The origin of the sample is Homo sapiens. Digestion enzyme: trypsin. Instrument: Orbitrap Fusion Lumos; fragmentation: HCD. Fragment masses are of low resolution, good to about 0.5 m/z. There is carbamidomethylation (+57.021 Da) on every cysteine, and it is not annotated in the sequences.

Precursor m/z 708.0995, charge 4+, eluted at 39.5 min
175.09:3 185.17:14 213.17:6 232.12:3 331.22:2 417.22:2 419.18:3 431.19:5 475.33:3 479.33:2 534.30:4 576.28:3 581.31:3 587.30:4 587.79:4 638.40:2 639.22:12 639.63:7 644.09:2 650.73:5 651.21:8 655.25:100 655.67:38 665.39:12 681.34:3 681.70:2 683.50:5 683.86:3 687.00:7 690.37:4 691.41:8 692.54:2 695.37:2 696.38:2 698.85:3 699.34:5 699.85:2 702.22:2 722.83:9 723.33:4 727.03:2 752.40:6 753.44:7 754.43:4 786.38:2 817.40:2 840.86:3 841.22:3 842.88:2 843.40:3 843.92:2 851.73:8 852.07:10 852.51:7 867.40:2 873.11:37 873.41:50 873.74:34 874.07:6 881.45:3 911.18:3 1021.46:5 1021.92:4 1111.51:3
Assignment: VLPGM[Oxidation]HHPIQMKPADSEKNNAVEDR (90%); else VLPGMHHPIQM[Oxidation]KPADSEKNNAVEDR (5%)
The fragments leave the site open.
Precursor error: -0.3 ppm
Bond coverage: 9 of 24
Protein: CUGBP Elav-like family member 1 (CELF1, Q92879)
Position in protein: 84-108
Order not shown by the fragments: V1-L2, P3-H6, P8-Q10, M11-K12, P13-A14, D15-K18, N19-V22, E23-D24
Peak identities (best match):
- y(1), 175.09
- a(2), 185.17
- b(2), 213.17
- y(3), 419.18
- y(11)^2, 639.22
- b(6), 651.21
- y(12)-H2O^2, 665.39
- y(13)^2, 722.83
- y(7), 817.40
- y(15)^2, 852.07
- y(23)^3, 873.41
- y(18)^2, 1021.46